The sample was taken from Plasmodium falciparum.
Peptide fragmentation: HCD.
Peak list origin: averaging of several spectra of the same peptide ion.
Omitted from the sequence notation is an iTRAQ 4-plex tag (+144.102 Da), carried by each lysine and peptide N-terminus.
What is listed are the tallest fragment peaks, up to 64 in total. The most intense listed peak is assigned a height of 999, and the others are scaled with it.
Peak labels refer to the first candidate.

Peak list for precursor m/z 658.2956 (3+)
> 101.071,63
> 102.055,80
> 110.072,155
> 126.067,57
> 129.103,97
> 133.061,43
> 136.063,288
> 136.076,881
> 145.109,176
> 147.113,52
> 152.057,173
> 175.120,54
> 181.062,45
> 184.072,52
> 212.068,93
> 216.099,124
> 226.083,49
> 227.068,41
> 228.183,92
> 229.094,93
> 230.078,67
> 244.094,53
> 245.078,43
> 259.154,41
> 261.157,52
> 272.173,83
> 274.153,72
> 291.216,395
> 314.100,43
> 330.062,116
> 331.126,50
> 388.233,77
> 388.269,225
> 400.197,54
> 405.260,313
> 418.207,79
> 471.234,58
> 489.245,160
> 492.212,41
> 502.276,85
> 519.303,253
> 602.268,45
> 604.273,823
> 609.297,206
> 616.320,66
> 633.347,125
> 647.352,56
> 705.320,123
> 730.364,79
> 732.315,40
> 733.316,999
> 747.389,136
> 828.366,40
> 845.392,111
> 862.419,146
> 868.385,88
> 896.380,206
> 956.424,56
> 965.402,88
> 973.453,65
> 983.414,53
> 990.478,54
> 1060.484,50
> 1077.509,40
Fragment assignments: 101.071: imm Q, 102.055: imm E, 136.076: imm Y, 145.109: whole tag, 216.099: SQ internal, 227.068: DE-H2O internal, 229.094: NN internal, 230.078: DN internal, 244.094: QD internal, 245.078: DE internal, 274.153: b(1), 291.216: y(1), 331.126: SQD internal, 388.233: y(2)-NH3, 400.197: b(3)-H2O, 405.260: y(2), 418.207: b(3), 471.234: b(4)-H2O, 489.245: b(4), 502.276: y(3)-NH3, 519.303: y(3), 604.273: b(5), 616.320: y(4)-NH3, 633.347: y(4), 705.320: a(6), 730.364: y(5)-NH3, 733.316: b(6), 747.389: y(5), 845.392: y(6)-NH3, 862.419: y(6), 868.385: a(7), 896.380: b(7), 965.402: b(8)-H2O, 973.453: y(7)-NH3, 983.414: b(8), 990.478: y(7), 1060.484: y(8)-NH3, 1077.509: y(8)
First choice: EGSADEYSQDNNNNK (prob. 0.99)
Monoisotopic mass: 1971.8650 Da
Backbone bonds with an ion: 13 of 14